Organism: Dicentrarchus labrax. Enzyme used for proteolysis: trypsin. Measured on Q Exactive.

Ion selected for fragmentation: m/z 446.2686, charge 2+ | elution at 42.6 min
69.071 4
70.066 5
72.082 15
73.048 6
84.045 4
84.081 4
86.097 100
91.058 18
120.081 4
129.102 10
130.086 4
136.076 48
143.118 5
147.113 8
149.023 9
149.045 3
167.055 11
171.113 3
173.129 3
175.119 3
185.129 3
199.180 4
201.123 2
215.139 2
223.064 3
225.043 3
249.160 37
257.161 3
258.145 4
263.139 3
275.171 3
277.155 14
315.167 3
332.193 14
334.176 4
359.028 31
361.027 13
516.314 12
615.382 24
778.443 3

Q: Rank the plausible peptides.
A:
* LYVLQAGK (prob. 95%)

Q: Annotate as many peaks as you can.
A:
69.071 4 unknown
70.066 5 unknown
72.082 15 immonium V
73.048 6 unknown
84.045 4 immonium Q-NH3
84.081 4 immonium K-NH3
86.097 100 immonium L/I
91.058 18 unknown
120.081 4 unknown
129.102 10 y1-H2O
130.086 4 y1-NH3
136.076 48 immonium Y
143.118 5 unknown
147.113 8 y1
149.023 9 unknown
149.045 3 unknown
167.055 11 unknown
171.113 3 unknown
173.129 3 unknown
175.119 3 unknown
185.129 3 unknown
199.180 4 unknown
201.123 2 unknown
215.139 2 unknown
223.064 3 unknown
225.043 3 unknown
249.160 37 a2
257.161 3 y3-H2O
258.145 4 y3-NH3
263.139 3 internal YV
275.171 3 y3
277.155 14 b2
315.167 3 unknown
332.193 14 unknown
334.176 4 unknown
359.028 31 unknown
361.027 13 unknown
516.314 12 y5
615.382 24 y6
778.443 3 y7

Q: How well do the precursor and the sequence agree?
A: The m/z should be 446.2686 in theory, so the error is +0.1 ppm.